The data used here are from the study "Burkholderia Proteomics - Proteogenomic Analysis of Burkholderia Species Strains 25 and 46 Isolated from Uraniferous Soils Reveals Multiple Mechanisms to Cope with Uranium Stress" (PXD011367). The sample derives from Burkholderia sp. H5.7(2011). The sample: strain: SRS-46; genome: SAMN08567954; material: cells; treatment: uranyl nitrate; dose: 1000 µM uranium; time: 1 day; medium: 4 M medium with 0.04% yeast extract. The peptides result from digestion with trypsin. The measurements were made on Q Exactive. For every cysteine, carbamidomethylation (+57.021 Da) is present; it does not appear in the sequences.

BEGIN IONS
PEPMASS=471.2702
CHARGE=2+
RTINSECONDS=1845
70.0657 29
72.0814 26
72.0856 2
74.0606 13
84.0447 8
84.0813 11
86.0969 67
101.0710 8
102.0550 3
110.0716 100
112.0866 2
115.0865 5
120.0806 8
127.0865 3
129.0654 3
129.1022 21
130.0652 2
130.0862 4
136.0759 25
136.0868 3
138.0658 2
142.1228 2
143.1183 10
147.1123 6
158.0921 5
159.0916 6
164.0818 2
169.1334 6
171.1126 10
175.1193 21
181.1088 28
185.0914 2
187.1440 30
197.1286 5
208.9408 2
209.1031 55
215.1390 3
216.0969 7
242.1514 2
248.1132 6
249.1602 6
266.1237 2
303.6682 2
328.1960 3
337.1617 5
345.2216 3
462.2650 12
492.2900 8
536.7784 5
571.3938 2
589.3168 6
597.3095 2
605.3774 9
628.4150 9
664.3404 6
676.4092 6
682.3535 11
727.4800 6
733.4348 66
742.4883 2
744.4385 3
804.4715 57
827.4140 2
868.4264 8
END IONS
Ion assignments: 175.1193 is y1; 345.2216 is y3; 492.2900 is y4; 605.3774 is y5; 676.4092 is y6; 733.4348 is y7; 804.4715 is y8; 209.1031 is b2; 266.1237 is b3; 337.1617 is b4; 597.3095 is b6; 158.0921 is y1-NH3; 328.1960 is y3-NH3; 248.1132 is b3-H2O; 181.1088 is a2; 462.2650 is parent-H2O++; 101.0710 is internal AG-CO; 129.0654 is internal AG; 143.1183 is internal LG-CO; 171.1126 is internal LG; 242.1514 is internal GAI; 86.0969 is Imm-L/I; 110.0716 is Imm-H; 112.0866 is Imm-R-NH3; 120.0806 is Imm-F
Match: HAGAIFLGR [99%]
Elemental formula: C43H68N14O10 | Matched intensity: 63% | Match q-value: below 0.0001